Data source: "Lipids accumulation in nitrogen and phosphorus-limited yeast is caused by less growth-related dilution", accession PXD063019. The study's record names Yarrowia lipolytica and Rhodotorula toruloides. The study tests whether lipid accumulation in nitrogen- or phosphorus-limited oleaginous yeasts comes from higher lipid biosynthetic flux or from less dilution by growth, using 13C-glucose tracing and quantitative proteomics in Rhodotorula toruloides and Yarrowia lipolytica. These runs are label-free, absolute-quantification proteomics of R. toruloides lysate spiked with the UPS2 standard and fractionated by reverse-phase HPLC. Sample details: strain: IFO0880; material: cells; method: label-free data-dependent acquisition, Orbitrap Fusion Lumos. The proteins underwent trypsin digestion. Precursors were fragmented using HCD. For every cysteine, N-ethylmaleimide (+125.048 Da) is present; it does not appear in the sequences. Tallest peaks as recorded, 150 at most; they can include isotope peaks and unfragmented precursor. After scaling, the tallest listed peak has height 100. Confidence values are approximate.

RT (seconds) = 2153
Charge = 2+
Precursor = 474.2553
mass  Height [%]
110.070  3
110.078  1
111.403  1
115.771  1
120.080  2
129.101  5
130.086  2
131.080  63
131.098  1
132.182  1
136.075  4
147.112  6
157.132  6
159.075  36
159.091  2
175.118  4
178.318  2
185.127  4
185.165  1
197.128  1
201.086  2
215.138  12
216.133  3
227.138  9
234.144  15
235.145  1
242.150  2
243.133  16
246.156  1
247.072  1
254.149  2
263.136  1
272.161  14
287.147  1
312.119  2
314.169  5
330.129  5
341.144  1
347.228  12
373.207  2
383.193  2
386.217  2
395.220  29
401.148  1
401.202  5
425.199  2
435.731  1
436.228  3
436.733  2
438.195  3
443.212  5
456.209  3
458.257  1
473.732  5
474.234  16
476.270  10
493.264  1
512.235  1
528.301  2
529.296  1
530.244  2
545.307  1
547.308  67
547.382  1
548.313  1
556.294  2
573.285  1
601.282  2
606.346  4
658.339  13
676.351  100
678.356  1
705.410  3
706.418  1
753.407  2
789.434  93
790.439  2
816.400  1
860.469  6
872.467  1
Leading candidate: SALEAELSK (prob. 99%)
PTMs: none; Elemental formula: C40H70N10O16; Backbone bonds with an ion: 8 of 8; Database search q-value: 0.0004; Order not shown by the fragments: none
Fragment assignments:
m/z 147.112: y1
m/z 234.144: y2
m/z 347.228: y3
m/z 476.270: y4
m/z 547.308: y5
m/z 676.351: y6
m/z 789.434: y7
m/z 395.220: y7++
m/z 860.469: y8
m/z 159.075: b2
m/z 272.161: b3
m/z 401.202: b4
m/z 601.282: b6
m/z 129.101: y1-H2O
m/z 130.086: y1-NH3
m/z 216.133: y2-H2O
m/z 458.257: y4-H2O
m/z 529.296: y5-H2O
m/z 658.339: y6-H2O
m/z 386.217: y7-H2O++
m/z 254.149: b3-H2O
m/z 383.193: b4-H2O
m/z 131.080: a2
m/z 373.207: a4
m/z 573.285: a6
m/z 157.132: internal AL-CO
m/z 185.127: internal AL
m/z 201.086: internal EA
m/z 215.138: internal LE-CO
m/z 243.133: internal LE
m/z 312.119: internal EAE-H2O
m/z 314.169: internal ALE
m/z 330.129: internal EAE
m/z 443.212: internal LEAE
m/z 235.145: y2 iso1
m/z 548.313: y5 iso1
m/z 790.439: y7 iso1